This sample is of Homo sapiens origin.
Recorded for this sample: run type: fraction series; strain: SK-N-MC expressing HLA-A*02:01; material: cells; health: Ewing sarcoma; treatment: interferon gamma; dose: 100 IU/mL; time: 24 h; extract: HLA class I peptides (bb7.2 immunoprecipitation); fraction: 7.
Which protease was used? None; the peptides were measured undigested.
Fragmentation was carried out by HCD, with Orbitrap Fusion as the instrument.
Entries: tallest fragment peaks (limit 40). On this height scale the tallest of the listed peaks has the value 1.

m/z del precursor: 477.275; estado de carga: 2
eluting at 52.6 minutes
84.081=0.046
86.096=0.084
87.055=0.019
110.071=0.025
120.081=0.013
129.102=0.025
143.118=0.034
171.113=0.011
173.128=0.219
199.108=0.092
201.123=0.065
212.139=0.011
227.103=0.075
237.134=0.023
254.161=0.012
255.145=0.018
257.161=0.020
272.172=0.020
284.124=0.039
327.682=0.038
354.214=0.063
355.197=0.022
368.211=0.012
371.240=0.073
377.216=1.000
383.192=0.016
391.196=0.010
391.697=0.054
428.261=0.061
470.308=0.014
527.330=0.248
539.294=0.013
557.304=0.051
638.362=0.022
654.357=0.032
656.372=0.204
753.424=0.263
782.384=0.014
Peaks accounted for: 371.240 y3 | 470.308 y4 | 527.330 y5 | 656.372 y6 | 753.424 y7 | 377.216 y7 2+ | 201.123 b2 | 257.161 y2-NH3 | 354.214 y3-NH3 | 638.362 y6-H2O | 368.211 y7-H2O 2+ | 173.128 a2 | 199.108 int(PE-CO) | 227.103 int(PE) | 254.161 int(PR) | 284.124 int(PEG) | 383.192 int(PEGV) | 86.096 imm L/I
Peptide call: SLPEGVPRV
How sure: very high, 99%
Modified residues: none; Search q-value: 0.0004; From protein: Protocadherin-17 (PCDH17, O14917); Position in protein: 687-695; Organism: Homo sapiens; Precursor neutral mass: 952.535 Da